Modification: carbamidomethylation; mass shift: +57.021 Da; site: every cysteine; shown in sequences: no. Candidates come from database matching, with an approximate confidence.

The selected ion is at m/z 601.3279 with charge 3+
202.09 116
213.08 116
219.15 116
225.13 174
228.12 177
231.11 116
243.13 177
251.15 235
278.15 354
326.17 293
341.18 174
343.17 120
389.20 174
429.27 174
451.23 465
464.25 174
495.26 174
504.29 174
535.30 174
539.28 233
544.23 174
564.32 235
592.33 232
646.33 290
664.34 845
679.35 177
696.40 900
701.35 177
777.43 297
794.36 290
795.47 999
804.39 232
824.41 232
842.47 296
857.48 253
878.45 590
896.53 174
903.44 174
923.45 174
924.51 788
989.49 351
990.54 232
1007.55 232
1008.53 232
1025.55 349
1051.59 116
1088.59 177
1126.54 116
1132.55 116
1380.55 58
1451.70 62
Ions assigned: 795.47 -> b7, 696.40 -> b6, 664.34 -> y6, 924.51 -> b8, 878.45 -> y8, 278.15 -> y2, 989.49 -> y9-H2O, 1025.55 -> b9, 777.43 -> y7, 842.47 -> y15-NH3++, 646.33 -> y6-H2O, 1007.55 -> b9-H2O, 1008.53 -> b9-NH3, 243.13 -> int IE, 1088.59 -> y10-H2O, 464.25 -> y4, 495.26 -> y9-H2O++, 535.30 -> y5
Top candidate: TIRPLDVETIEASVMK
Match confidence: firm, 99%
Next best: nothing close
Chemical formula: C78H136N20O26S
Theoretical neutral mass: 1800.9655 Da
Measured neutral mass: 1800.962 Da

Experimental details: The sample originates from Oncorhynchus mykiss. The sample: material: posterior intestinal mucosa; treatment: Yersinia ruckeri biotype 1 (CSF007-82) bath exposure; time: 3 days post exposure; extract: FASP tryptic digest. Digestion protease: trypsin. Instrument for these spectra: TripleTOF 5600.